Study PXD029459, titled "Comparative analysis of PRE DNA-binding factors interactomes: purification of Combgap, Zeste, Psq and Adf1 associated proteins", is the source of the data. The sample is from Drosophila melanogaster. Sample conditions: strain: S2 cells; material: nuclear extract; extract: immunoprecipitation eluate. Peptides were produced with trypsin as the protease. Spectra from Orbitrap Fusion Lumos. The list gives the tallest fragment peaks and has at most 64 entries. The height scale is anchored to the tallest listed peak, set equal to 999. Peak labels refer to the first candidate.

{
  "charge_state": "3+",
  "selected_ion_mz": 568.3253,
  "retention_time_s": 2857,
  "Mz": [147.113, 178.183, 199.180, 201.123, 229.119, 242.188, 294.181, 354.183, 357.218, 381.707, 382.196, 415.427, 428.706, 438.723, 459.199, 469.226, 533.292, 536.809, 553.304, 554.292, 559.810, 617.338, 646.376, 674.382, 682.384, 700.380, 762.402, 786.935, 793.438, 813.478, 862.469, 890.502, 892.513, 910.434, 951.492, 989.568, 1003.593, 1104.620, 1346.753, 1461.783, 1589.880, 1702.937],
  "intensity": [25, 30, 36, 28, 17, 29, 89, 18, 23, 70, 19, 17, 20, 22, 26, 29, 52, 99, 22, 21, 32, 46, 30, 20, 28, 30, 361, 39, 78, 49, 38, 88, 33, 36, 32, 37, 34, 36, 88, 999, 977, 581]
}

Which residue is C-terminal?
Lysine, K.

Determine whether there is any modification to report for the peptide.
The answer is no.

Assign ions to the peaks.
147.113 is y1 +K; 294.181 is y2 +F; 762.402 is y6; 381.707 is y6^2; 890.502 is y7 +K; 1003.593 is y8 +L; 1104.620 is y9 +T; 617.338 is y10^2 +E; 1346.753 is y11 +L; 1461.783 is y12 +D; 1589.880 is y13 +K; 242.188 is b2 +IK; 357.218 is b3 +D; 700.380 is b6 +LET; 813.478 is b7 +L; 786.935 is y13-NH3^2; 682.384 is b6-H2O; 201.123 is int DL-CO; 229.119 is int DL; 469.226 is int PLEE

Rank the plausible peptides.
* IKDLETLKPLEEFK	very high